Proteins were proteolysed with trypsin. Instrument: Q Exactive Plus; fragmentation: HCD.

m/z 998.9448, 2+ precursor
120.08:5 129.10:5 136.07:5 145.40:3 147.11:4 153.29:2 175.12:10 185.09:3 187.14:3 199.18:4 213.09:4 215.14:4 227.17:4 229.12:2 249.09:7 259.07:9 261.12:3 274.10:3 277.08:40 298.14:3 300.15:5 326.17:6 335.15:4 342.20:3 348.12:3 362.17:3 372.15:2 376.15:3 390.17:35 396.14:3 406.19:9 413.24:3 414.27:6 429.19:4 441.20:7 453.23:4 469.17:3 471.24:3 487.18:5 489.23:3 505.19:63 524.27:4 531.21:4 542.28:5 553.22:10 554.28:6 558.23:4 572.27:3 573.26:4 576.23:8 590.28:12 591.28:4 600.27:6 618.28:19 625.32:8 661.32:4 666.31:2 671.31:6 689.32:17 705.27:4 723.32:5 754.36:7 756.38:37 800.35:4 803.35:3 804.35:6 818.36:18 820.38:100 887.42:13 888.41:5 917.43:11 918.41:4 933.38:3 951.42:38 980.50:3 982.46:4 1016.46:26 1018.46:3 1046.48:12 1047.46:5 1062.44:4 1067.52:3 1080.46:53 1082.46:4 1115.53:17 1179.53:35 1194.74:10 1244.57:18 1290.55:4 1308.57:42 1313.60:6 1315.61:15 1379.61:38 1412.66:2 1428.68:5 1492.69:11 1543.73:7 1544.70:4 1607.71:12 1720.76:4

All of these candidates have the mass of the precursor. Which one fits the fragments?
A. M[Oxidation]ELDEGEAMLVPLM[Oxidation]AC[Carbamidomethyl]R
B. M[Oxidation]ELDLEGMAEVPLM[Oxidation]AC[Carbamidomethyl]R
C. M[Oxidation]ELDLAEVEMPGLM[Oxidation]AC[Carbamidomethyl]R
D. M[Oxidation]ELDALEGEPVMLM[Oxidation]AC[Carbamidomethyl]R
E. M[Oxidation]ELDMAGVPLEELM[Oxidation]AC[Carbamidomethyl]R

C fits best. The b and y ions that match come to 10 for A, 13 for B, 21 for C, 15 for D and 10 for E.

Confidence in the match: 0.99
Explained peaks:
m/z 175.12: y1
m/z 213.09: b2-CH4SO
m/z 229.12: LD internal
m/z 249.09: a2
m/z 259.07: b2-H2O
m/z 261.12: LM[Oxidation] internal
m/z 277.08: b2
m/z 300.15: DLA internal
m/z 326.17: b3-CH4SO
m/z 335.15: y2
m/z 342.20: LDL internal
m/z 362.17: a3
m/z 390.17: b3
m/z 406.19: y3
m/z 413.24: LDLA internal
m/z 429.19: DLAE internal
m/z 441.20: b4-CH4SO
m/z 471.24: ELDL internal
m/z 487.18: b4-H2O
m/z 505.19: b4
m/z 553.22: y4
m/z 554.28: b5-CH4SO
m/z 590.28: a5
m/z 600.27: b5-H2O
m/z 618.28: b5
m/z 625.32: b6-CH4SO
m/z 661.32: a6
m/z 666.31: y5
m/z 671.31: b6-H2O
m/z 689.32: b6
m/z 723.32: y6
m/z 754.36: b7-CH4SO
m/z 756.38: y7-CH4SO
m/z 800.35: b7-H2O
m/z 803.35: y7-NH3
m/z 818.36: b7
m/z 820.38: y7
m/z 887.42: y8-CH4SO
m/z 917.43: b8
m/z 951.42: y8
m/z 982.46: b9-CH4SO
m/z 1016.46: y9-CH4SO
m/z 1062.44: y9-H2O
m/z 1080.46: y9
m/z 1115.53: y10-CH4SO
m/z 1179.53: y10
m/z 1244.57: y11-CH4SO
m/z 1308.57: y11
m/z 1315.61: y12-CH4SO
m/z 1379.61: y12
m/z 1492.69: y13
m/z 1543.73: y14-CH4SO
m/z 1607.71: y14